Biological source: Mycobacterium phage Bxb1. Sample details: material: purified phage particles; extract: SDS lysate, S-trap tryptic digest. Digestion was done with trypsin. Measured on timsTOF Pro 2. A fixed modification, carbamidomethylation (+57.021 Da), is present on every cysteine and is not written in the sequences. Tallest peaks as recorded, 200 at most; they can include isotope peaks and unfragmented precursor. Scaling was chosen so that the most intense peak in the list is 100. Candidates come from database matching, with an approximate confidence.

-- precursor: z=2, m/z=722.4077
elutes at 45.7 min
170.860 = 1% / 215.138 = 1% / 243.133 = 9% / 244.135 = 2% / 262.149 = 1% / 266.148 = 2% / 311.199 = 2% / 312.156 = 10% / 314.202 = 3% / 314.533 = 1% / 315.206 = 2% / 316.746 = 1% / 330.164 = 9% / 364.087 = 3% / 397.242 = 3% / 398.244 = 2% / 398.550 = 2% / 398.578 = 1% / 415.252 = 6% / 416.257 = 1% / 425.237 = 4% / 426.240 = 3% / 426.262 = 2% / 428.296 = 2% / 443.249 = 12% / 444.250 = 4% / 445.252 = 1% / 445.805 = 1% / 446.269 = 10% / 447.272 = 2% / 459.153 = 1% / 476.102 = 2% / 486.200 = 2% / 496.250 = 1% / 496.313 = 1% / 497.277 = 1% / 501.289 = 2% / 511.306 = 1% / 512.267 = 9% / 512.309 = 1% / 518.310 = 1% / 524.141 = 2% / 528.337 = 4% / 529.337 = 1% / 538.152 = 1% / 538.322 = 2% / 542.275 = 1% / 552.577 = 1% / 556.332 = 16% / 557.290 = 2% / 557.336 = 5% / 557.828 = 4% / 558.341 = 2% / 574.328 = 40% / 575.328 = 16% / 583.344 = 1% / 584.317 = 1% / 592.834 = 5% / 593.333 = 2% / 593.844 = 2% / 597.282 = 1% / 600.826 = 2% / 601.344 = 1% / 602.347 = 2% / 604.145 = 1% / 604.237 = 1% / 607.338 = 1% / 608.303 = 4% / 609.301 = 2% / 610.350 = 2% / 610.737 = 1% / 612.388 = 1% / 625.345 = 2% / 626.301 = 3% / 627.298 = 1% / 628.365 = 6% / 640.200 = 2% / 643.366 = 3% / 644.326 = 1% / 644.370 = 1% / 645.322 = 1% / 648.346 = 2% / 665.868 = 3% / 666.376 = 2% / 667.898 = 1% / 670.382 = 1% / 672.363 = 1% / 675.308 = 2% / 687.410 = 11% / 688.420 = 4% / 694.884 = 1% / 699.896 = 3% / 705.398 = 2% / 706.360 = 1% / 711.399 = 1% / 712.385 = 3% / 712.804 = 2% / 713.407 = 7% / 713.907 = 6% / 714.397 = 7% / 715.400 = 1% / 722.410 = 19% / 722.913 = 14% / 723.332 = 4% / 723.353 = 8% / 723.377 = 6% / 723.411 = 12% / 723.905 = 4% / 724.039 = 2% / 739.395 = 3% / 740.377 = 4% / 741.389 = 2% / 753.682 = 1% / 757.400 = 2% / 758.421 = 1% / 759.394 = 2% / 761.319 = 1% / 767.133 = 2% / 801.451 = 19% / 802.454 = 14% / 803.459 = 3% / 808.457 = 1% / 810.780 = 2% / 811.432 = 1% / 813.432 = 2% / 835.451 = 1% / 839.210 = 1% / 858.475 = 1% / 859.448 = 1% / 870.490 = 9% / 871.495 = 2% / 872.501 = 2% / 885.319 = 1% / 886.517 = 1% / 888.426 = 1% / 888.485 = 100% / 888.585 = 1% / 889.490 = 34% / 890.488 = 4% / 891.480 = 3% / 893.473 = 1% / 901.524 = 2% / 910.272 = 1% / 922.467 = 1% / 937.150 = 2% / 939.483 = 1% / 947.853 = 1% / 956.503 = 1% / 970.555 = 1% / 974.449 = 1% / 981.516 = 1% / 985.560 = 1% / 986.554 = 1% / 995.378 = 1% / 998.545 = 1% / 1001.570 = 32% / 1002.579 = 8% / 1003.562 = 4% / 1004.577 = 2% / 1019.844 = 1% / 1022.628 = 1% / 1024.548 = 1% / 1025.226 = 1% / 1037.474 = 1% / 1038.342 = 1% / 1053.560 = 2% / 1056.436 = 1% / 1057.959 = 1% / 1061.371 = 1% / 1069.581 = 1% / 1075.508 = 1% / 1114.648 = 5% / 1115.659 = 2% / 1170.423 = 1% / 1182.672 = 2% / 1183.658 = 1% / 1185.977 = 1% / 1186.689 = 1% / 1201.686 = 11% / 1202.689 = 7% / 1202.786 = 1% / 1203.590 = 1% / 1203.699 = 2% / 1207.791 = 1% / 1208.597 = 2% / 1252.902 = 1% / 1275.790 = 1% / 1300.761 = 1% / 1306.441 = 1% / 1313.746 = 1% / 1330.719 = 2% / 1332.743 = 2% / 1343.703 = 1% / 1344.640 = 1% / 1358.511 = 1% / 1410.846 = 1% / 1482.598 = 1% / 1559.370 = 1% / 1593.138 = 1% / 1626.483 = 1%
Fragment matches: 262.149 (y2 +SR); 446.269 (y4 +AI); 574.328 (y6 +GA); 687.410 (y7 +I); 801.451 (y8 +N); 888.485 (y9 +S); 1001.570 (y10 +I); 501.289 (y10^2); 1114.648 (y11 +L); 557.828 (y11^2); 1201.686 (y12 +S); 601.344 (y12^2); 1330.719 (y13 +E); 665.868 (y13^2); 243.133 (b2 +IE); 330.164 (b3 +S); 443.249 (b4 +L); 556.332 (b5 +I); 643.366 (b6 +S); 757.400 (b7 +N); 870.490 (b8 +I); 998.545 (b10 +GA); 1069.581 (b11 +A); 1182.672 (b12 +I); 670.382 (y7-NH3); 1183.658 (y12-H2O); 592.834 (y12-NH3^2); 312.156 (b3-H2O); 425.237 (b4-H2O); 538.322 (b5-H2O); 625.345 (b6-H2O); 739.395 (b7-H2O); 740.377 (b7-NH3); 981.516 (b10-NH3); 215.138 (a2); 415.252 (a4); 528.337 (a5); 970.555 (a10); 713.407 (precursor-H2O^2); 722.410 (precursor^2); 244.135 (b2+i); 416.257 (a4+i); 444.250 (b4+i); 445.252 (b4+2i); 447.272 (y4+i); 529.337 (a5+i); 557.336 (b5+i); 558.341 (b5+2i); 575.328 (y6+i); 593.333 (y12-NH3^2+i); 644.370 (b6+i); 666.376 (y13^2+i); 713.907 (precursor-H2O^2+i); 722.913 (precursor^2+i); 802.454 (y8+i); 803.459 (y8+2i); 871.495 (b8+i); 872.501 (b8+2i); 889.490 (y9+i); 890.488 (y9+2i); 1002.579 (y10+i); 1115.659 (y11+i); 1202.689 (y12+i); 1203.699 (y12+2i)
Putative peptide: IESLISNIGAAISR, 99%
Modifications: none
Share of listed intensity explained: 70%
Cleavages seen: 11 of 13
From protein: Tapemeasure protein (22, Q9B099)
Residues: 218-231
Protein's organism: Mycobacterium phage